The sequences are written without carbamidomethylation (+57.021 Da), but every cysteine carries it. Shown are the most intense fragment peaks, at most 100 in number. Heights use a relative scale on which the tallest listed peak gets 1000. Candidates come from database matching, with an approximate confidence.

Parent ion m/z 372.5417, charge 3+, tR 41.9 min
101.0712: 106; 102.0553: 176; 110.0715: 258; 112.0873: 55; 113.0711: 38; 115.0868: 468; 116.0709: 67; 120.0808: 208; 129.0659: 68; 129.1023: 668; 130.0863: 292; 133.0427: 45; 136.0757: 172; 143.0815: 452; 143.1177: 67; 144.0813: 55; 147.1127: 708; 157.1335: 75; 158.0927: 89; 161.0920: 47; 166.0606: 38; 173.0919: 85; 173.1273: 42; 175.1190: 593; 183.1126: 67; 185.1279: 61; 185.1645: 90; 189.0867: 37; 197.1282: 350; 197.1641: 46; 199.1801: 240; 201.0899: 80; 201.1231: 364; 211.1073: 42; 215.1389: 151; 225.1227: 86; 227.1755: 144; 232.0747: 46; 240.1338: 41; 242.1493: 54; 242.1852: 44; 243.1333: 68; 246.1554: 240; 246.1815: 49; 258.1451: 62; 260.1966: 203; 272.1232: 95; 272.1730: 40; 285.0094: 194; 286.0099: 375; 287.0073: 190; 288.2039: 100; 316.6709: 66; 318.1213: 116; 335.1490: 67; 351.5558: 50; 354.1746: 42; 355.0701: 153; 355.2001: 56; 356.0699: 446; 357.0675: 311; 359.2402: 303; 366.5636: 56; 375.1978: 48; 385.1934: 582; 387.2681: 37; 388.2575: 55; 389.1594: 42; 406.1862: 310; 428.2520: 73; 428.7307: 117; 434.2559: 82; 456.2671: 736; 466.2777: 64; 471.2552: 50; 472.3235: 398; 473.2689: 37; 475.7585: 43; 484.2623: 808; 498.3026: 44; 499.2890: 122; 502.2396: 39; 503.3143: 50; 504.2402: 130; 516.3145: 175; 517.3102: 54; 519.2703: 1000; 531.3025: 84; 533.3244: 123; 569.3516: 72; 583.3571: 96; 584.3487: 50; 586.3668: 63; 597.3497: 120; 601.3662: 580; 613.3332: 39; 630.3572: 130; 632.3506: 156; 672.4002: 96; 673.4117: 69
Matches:
- RGGNVILACR (confidence 99%)
Formula: C45H82N18O13S; Monoisotopic mass: 1114.6029 Da; Precursor error: +0.3 ppm; Explained intensity: 29%; Cleavages seen: 6 of 9; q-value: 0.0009; Protein: Retinol dehydrogenase 13 (Rdh13, Q8CEE7)
Peak labels:
| m/z | ion |
|---|---|
| 112.0873 | imm(R-NH3) |
| 133.0427 | imm(C(cam)) |
| 158.0927 | y1-NH3 |
| 175.1190 | y1 |
| 318.1213 | y2-NH3 |
| 335.1490 | y2 |
| 385.1934 | b4 |
| 389.1594 | y3-NH3 |
| 406.1862 | y3 |
| 456.2671 | a5 |
| 471.2552 | b9²⁺ |
| 484.2623 | b5 |
| 502.2396 | y4-NH3 |
| 519.2703 | y4 |
| 569.3516 | a6 |
| 597.3497 | b6 |
| 632.3506 | y5 |

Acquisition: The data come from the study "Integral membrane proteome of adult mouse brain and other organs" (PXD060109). Species: Mus musculus. Recorded for this sample: genotype: wild type; material: heart; extract: integral membrane fraction (carbonate-extracted); time: adult. Digestion was done with trypsin.